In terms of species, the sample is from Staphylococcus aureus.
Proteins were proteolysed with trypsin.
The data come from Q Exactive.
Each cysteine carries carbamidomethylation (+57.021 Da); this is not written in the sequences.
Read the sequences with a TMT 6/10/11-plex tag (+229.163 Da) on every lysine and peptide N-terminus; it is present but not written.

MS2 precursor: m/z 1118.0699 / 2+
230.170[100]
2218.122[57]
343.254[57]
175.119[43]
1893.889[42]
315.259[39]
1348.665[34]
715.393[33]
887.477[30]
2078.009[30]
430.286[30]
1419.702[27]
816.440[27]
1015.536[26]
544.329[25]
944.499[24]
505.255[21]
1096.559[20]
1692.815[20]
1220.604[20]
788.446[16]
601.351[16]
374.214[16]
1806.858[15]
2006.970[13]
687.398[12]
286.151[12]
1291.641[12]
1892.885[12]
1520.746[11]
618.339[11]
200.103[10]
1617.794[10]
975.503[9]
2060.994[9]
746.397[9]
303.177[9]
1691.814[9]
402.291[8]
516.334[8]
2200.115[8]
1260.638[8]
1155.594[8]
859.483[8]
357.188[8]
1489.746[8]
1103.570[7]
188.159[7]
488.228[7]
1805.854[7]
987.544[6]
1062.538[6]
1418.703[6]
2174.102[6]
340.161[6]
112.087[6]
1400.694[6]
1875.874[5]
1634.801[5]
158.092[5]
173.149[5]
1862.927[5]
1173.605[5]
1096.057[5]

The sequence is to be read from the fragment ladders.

Converting the precursor at m/z 1118.0699 (2+) to neutral mass gives 2234.125 Da.

y fragments, read from the C-terminus, starting with one water and one proton (19.018):
y1 175.119: +156.101 = R
y2 303.177: +128.058 = Q
y3 374.214: +71.037 = A
y4 505.255: +131.041 = M
y5 618.339: +113.084 = L/I
y6 746.397: +128.058 = Q
y(n) 975.503: +229.106 = perhaps Q + T (order unknown)
y(n) 1062.538: +87.035 = S
y(n) 1220.604: +158.066 = perhaps A + S, or G + T (order unknown)
y(n) 1291.641: +71.037 = A
y(n) 1348.665: +57.024 = G
y(n) 1419.702: +71.037 = A
y(n) 1520.746: +101.044 = T
y(n) 1634.801: +114.055 = N
y(n) 1691.814: +57.013 = G
y(n) 1805.854: +114.040 = N
y(n) 1892.885: +87.031 = S
Interval from the last y ion to the full peptide (MH+): 342.25 = L/I with the terminal +229.16

b ladder, starting at 1.007 for a proton, read from the N-terminus:
b1 343.254: +342.247 = L/I with the terminal +229.16
b2 430.286: +87.032 = S
b3 544.329: +114.043 = N
b4 601.351: +57.022 = G
b5 715.393: +114.042 = N
b6 816.440: +101.047 = T
b7 887.477: +71.037 = A
b8 944.499: +57.022 = G
b9 1015.536: +71.037 = A
b11 1173.605: +158.069 = perhaps A + S, or G + T (order unknown)
b12 1260.638: +87.033 = S
b14 1418.703: +158.065 = perhaps A + S, or G + T (order unknown)
b15 1489.746: +71.043 = A
b16 1617.794: +128.048 = Q

Sequence with mass gaps: LSNGNTAGA<gap 158.069>S<gap 158.065>AQLMAQR. Any L could be I.

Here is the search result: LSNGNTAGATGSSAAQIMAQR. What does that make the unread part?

Gap 158.069 -> TG (158.069)
Gap 158.065 -> SA (158.069)
Peptide mass: 2234.128 Da (calculated).

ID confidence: confident, 99%
Marked peaks:
  230.170 intact tag
  343.254 b1
  175.119 y1
  315.259 a1
  1348.665 y14
  715.393 b5
  887.477 b7
  430.286 b2
  1419.702 y15
  816.440 b6
  1015.536 b9
  544.329 b3
  944.499 b8
  505.255 y4
  1220.604 y12
  788.446 a6
  601.351 b4
  374.214 y3
  687.398 a5
  286.151 y2-NH3
  1291.641 y13
  1892.885 y20
  1520.746 y16
  618.339 y5
  200.103 internal AQ
  1617.794 b16
  975.503 y9
  746.397 y6
  303.177 y2
  1691.814 y18
  402.291 a2
  516.334 a3
  1260.638 b12
  1155.594 b11-H2O
  859.483 a7
  357.188 y3-NH3
  1489.746 b15
  488.228 y4-NH3
  1805.854 y19
  987.544 a9
  1062.538 y10
  1418.703 b14
  112.087 Imm-R-NH3
  1400.694 b14-H2O
  1875.874 y20-NH3
  1634.801 y17
  158.092 y1-NH3
  1173.605 b11